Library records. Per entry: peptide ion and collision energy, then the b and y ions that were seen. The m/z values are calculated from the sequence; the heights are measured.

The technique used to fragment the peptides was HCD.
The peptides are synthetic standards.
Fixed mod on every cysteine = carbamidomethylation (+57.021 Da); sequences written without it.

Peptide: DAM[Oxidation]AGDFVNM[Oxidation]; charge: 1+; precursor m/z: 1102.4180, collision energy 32
166.053	24.9 (y1)
280.096	100.0 (y2)
334.107	80.8 (b3)
379.165	18.6 (y3)
405.144	36.3 (b4)
462.165	31.6 (b5)
526.233	13.8 (y4)
577.192	69.8 (b6)
724.261	61.7 (b7)
823.329	18.5 (b8)
916.354	8.0 (y8)

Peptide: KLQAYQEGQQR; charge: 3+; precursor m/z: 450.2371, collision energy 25
175.119	9.4 (y1)
216.122	1.8 (y3++)
221.145	0.3 (b4++)
242.186	4.4 (b2)
244.632	5.0 (y4++)
302.676	4.3 (b5++)
303.178	18.9 (y2)
309.154	1.0 (y5++)
366.706	7.0 (b6++)
370.245	17.6 (b3)
373.183	5.7 (y6++)
431.227	21.3 (b7++)
431.236	21.3 (y3)
441.282	67.7 (b4)
454.715	2.9 (y7++)
459.738	0.4 (b8++)
488.258	100.0 (y4)
604.345	59.7 (b5)
617.300	96.8 (y5)
732.404	22.0 (b6)
745.359	17.7 (y6)
861.446	3.9 (b7)
918.468	1.4 (b8)

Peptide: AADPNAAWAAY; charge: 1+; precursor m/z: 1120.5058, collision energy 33
143.081	4.4 (b2)
182.081	9.0 (y1)
253.118	5.2 (y2)
355.161	4.3 (b4)
469.204	52.6 (b5)
540.241	84.2 (b6)
611.278	100.0 (b7)
797.358	31.3 (b8)
868.395	19.0 (b9)

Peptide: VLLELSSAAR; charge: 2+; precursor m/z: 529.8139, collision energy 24
175.119	2.2 (y1)
213.160	81.0 (b2)
246.132	0.1 (y5++)
246.156	2.7 (y2)
302.674	0.6 (y6++)
317.193	4.4 (y3)
326.244	20.4 (b3)
367.196	0.7 (y7++)
404.225	16.4 (y4)
423.738	33.2 (y8++)
455.286	21.8 (b4)
480.280	8.1 (y9++)
491.257	54.5 (y5)
568.370	8.6 (b5)
604.341	56.1 (y6)
655.403	2.0 (b6)
733.384	59.8 (y7)
742.435	0.3 (b7)
813.472	0.1 (b8)
846.468	100.0 (y8)
884.509	0.4 (b9)
959.552	6.3 (y9)

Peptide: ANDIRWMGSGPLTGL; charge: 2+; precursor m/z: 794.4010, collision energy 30
132.102	16.2 (y1)
186.087	15.7 (b2)
189.123	24.6 (y2)
290.171	47.7 (y3)
301.114	25.6 (b3)
414.198	3.5 (b4)
500.308	16.7 (y5)
544.751	13.3 (b10++)
557.329	10.0 (y6)
570.299	32.5 (b5)
593.277	27.9 (b11++)
644.348	3.5 (y12++)
649.819	6.1 (b12++)
700.343	28.5 (b13++)
701.383	9.0 (y8)
728.854	5.3 (b14++)
756.379	14.1 (b6)
832.423	3.7 (y9)
887.419	48.1 (b7)
944.441	22.2 (b8)
1031.473	33.0 (b9)
1088.494	100.0 (b10)
1174.604	11.8 (y11)
1185.547	3.1 (b11)
1298.631	50.5 (b12)
1399.679	4.4 (b13)
1456.700	3.4 (b14)

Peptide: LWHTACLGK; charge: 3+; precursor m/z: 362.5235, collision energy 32
147.113	48.2 (y1)
204.134	100.0 (y2)
219.118	1.6 (b3++)
317.218	44.4 (y3)
393.700	64.8 (y7++)
437.230	18.8 (b3)
477.249	40.3 (y4)
486.740	7.3 (y8++)
538.277	4.8 (b4)
548.286	31.1 (y5)
609.314	4.1 (b5)
649.334	86.5 (y6)
786.393	22.6 (y7)

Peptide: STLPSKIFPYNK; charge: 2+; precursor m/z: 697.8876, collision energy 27
147.113	12.1 (y1)
189.087	16.1 (b2)
261.156	19.0 (y2)
521.272	32.1 (y4)
547.306	80.5 (y9++)
603.848	33.1 (y10++)
668.340	13.6 (y5)
727.435	13.0 (b7)
781.424	17.4 (y6)
874.503	18.8 (b8)
996.551	11.2 (y8)
1093.604	100.0 (y9)
1206.688	7.8 (y10)
1248.662	8.4 (b11)

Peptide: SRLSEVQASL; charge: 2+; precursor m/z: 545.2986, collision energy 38
132.102	25.8 (y1)
219.134	39.4 (y2)
244.140	4.4 (b2)
287.153	1.4 (b5++)
290.171	1.9 (y3)
336.687	4.9 (b6++)
357.224	2.4 (b3)
400.717	1.6 (b7++)
436.235	2.9 (b8++)
444.257	6.5 (b4)
573.299	100.0 (b5)
672.367	59.2 (b6)
800.426	52.7 (b7)
871.463	14.4 (b8)
958.495	5.2 (b9)

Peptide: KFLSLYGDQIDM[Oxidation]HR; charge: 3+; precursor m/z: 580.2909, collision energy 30
156.593	1.6 (y2++)
175.119	25.6 (y1)
230.110	11.4 (y3++)
276.171	16.0 (b2)
287.624	12.5 (y4++)
312.178	20.5 (y2)
344.166	13.8 (y5++)
389.255	21.0 (b3)
408.195	15.0 (y6++)
459.213	26.5 (y3)
462.745	6.6 (b8++)
465.709	9.4 (y7++)
476.287	8.1 (b4)
494.219	20.0 (y8++)
526.774	3.7 (b9++)
574.240	100.0 (y4)
575.751	51.9 (y9++)
589.371	50.6 (b5)
632.293	21.1 (y10++)
640.830	2.4 (b11++)
675.809	50.2 (y11++)
687.324	57.1 (y5)
732.351	56.0 (y12++)
752.434	21.3 (b6)
805.885	35.5 (y13++)
809.456	11.4 (b7)
815.383	20.4 (y6)
924.483	35.7 (b8)
930.410	10.8 (y7)
987.431	40.1 (y8)
1052.541	24.3 (b9)
1150.495	15.0 (y9)
1350.611	2.5 (y11)

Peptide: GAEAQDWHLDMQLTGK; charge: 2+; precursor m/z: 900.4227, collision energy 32
129.066	48.2 (b2)
147.113	34.0 (y1)
204.134	88.0 (y2)
258.108	81.1 (b3)
305.182	100.0 (y3)
329.146	38.5 (b4)
418.266	37.2 (y4)
521.771	10.7 (y9++)
546.325	8.2 (y5)
572.231	23.3 (b6)
677.365	41.6 (y6)
691.793	9.8 (b12++)
736.354	8.8 (y12++)
758.310	8.3 (b7)
771.872	30.5 (y13++)
792.392	50.8 (y7)
836.393	43.9 (y14++)
895.369	42.3 (b8)
905.476	60.6 (y8)
1008.453	23.1 (b9)
1042.535	89.1 (y9)
1123.480	49.7 (b10)
1228.614	39.3 (y10)
1254.521	31.2 (b11)
1343.641	35.4 (y11)
1382.579	39.1 (b12)
1596.711	11.5 (b14)

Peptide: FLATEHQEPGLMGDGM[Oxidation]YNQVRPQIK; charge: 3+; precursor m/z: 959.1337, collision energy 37
147.113	38.6 (y1)
260.197	16.2 (y2)
261.160	71.3 (b2)
332.197	24.4 (b3)
485.308	53.2 (y4)
612.306	8.7 (b11++)
641.409	84.0 (y5)
699.346	38.7 (b6)
740.478	59.9 (y6)
827.405	49.2 (b7)
868.536	49.0 (y7)
956.447	100.0 (b8)
982.579	79.7 (y8)
1110.521	35.1 (b10)
1145.643	58.5 (y9)
1223.605	28.4 (b11)
1349.699	12.1 (y11)

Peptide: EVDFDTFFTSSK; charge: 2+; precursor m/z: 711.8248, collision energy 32
147.113	10.0 (y1)
229.118	25.2 (b2)
234.145	20.9 (y2)
321.177	49.7 (y3)
344.145	14.1 (b3)
422.225	71.2 (y4)
569.293	71.9 (y5)
606.241	1.5 (b5)
707.288	1.1 (b6)
716.361	52.0 (y6)
817.409	72.4 (y7)
932.436	100.0 (y8)
1079.504	38.3 (y9)
1194.531	91.7 (y10)
1293.600	2.1 (y11)

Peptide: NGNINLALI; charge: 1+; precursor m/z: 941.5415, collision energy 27
172.072	11.2 (b2)
286.115	59.4 (b3)
399.199	61.3 (b4)
513.242	41.6 (b5)
543.350	8.1 (y5)
626.326	100.0 (b6)
697.363	98.5 (b7)
810.447	58.7 (b8)